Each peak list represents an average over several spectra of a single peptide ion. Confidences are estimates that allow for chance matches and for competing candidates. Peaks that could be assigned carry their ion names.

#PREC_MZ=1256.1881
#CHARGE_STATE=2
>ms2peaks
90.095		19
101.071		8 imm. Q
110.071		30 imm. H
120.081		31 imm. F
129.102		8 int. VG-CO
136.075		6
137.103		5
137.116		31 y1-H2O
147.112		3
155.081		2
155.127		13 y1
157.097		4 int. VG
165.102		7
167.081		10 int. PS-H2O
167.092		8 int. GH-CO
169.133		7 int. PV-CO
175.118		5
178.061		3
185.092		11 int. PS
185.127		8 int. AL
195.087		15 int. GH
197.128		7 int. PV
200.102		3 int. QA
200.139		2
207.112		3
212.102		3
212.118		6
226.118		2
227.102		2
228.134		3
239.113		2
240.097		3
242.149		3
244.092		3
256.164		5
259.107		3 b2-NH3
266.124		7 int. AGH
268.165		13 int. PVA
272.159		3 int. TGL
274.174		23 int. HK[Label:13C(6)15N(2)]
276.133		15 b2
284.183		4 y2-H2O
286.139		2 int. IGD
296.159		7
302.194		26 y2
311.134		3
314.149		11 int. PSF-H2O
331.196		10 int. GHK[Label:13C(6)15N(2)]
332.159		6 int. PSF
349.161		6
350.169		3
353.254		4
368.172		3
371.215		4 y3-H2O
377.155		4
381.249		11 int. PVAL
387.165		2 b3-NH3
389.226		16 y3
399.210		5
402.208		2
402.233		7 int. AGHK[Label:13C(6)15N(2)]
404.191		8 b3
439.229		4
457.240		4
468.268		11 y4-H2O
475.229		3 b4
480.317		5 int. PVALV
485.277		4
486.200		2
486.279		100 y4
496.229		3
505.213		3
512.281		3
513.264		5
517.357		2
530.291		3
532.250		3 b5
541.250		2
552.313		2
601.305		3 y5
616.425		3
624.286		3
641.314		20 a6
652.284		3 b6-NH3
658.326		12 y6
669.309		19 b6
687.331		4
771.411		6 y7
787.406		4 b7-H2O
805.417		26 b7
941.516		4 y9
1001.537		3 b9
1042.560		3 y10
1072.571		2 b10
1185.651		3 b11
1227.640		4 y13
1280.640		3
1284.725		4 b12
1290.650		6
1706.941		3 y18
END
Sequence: FQQAGHK[Label:13C(6)15N(2)]PVALVGGATGLIGDPSFK[Label:13C(6)15N(2)] - 0.99
Chemical formula: C102[13C]12H179N27[15N]4O32; Calculated monoisotopic mass: 2510.3616 Da; Share of listed intensity explained: 77%; From protein: Tyrosine--tRNA ligase (tyrS, P0AGJ9); Taxon: Escherichia coli; Residues whose order the peaks leave open: F1-Q2, P8-V9, G13-A15, G17-L18

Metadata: Sample organism: Escherichia coli. The technique used to fragment the peptides was HCD.